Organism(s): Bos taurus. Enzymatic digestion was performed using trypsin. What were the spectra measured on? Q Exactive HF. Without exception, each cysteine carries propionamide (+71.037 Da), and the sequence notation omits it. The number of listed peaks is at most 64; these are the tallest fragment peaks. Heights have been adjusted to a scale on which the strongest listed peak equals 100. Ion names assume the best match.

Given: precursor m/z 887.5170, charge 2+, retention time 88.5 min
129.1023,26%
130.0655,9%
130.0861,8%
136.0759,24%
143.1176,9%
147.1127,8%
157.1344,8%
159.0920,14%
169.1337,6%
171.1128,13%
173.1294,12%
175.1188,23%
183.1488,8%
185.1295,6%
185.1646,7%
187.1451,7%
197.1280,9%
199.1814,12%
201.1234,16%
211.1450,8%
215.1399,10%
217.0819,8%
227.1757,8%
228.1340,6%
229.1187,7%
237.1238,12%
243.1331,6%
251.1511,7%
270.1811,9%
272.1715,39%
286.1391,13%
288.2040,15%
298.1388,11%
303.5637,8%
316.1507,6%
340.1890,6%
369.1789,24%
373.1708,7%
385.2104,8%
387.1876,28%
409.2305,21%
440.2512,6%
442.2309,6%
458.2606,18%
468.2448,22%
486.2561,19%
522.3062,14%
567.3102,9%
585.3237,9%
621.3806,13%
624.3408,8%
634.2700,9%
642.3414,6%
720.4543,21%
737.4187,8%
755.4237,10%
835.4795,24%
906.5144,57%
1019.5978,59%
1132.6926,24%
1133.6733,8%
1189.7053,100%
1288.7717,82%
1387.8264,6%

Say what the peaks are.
[(175.1188, "y1 +R"), (272.1715, "y2 +P"), (409.2305, "y3 +H"), (621.3806, "y5 +VL"), (720.4543, "y6 +V"), (835.4795, "y7 +D"), (906.5144, "y8 +A"), (1019.5978, "y9 +L"), (1132.6926, "y10 +L"), (1189.7053, "y11 +G"), (1288.7717, "y12 +V"), (171.1128, "b2 +GL"), (286.1391, "b3 +D"), (387.1876, "b4 +T"), (486.2561, "b5 +V"), (585.3237, "b6 +V"), (642.3414, "b7 +G"), (755.4237, "b8 +L"), (369.1789, "b4-H2O"), (468.2448, "b5-H2O"), (567.3102, "b6-H2O"), (624.3408, "b7-H2O"), (737.4187, "b8-H2O"), (143.1176, "a2"), (458.2606, "a5"), (157.1344, "int. LA-CO"), (173.1294, "int. TV-CO"), (185.1295, "int. LA"), (199.1814, "int. LL-CO"), (201.1234, "int. TV"), (217.0819, "int. DT"), (227.1757, "int. LL"), (229.1187, "int. LD"), (251.1511, "int. LH"), (270.1811, "int. VGL"), (298.1388, "int. DTV-H2O"), (316.1507, "int. DTV"), (385.2104, "int. ADVV")]

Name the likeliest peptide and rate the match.
GLDTVVGLLADVVLHPR
Confidence: high, 99%
Other contenders: none

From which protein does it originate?
Mitochondrial-processing peptidase subunit alpha (PMPCA, Q0P5M8), residues 159 to 175.

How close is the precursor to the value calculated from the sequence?
The m/z calculates to 887.5147, so the error is +2.6 ppm.

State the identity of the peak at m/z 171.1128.
m/z 171.1128 represents b2, namely the first 2 residues (GL), charge 1+.